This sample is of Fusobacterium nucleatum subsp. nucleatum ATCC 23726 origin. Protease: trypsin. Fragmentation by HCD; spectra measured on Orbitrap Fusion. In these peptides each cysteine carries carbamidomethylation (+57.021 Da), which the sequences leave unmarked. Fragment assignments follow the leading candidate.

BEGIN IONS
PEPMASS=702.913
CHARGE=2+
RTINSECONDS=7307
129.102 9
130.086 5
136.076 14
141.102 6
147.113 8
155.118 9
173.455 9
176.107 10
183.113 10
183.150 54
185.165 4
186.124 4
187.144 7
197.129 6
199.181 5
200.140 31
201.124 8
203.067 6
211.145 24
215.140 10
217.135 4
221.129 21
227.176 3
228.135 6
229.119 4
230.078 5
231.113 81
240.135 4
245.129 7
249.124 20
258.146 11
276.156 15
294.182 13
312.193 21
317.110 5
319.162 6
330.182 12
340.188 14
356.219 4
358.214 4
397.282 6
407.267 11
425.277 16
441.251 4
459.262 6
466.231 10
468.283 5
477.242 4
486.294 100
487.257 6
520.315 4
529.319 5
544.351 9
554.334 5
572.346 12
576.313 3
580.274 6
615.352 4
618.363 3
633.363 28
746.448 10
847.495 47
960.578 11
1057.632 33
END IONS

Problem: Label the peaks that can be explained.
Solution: 147.113 (y1 +K), 276.156 (y2 +E), 486.294 (y4 +PI), 633.363 (y5 +F), 746.448 (y6 +L), 847.495 (y7 +T), 960.578 (y8 +I), 1057.632 (y9 +P), 529.319 (y9(2+)), 249.124 (b2 +FT), 129.102 (y1-H2O), 130.086 (y1-NH3), 258.146 (y2-H2O), 468.283 (y4-H2O), 615.352 (y5-H2O), 520.315 (y9-H2O(2+)), 231.113 (b2-H2O), 330.182 (b3-H2O), 221.129 (a2), 183.113 (internal-TV-H2O), 183.150 (internal-PI-CO), 187.144 (internal-IT-CO), 197.129 (internal-VP), 201.124 (internal-TV), 211.145 (internal-PI), 215.140 (internal-IT), 217.135 (internal-FP-CO), 245.129 (internal-FP), 294.182 (internal-PIT-H2O), 312.193 (internal-PIT), 340.188 (internal-PIE), 358.214 (internal-LFP), 425.277 (internal-PITL), 459.262 (internal-TLFP), 487.257 (internal-FPIE), 572.346 (internal-PITLF)

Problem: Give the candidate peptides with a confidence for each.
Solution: FTVPITLFPIEK
P(correct): 99%

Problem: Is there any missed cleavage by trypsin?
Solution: None were missed.

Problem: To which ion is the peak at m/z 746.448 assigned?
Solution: m/z 746.448: y6, the last 6 residues (LFPIEK), charge 1+.

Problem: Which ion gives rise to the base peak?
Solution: m/z 486.294 is labelled y4, which refers to the last 4 residues (PIEK), charge 1+.

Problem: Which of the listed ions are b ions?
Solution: b2.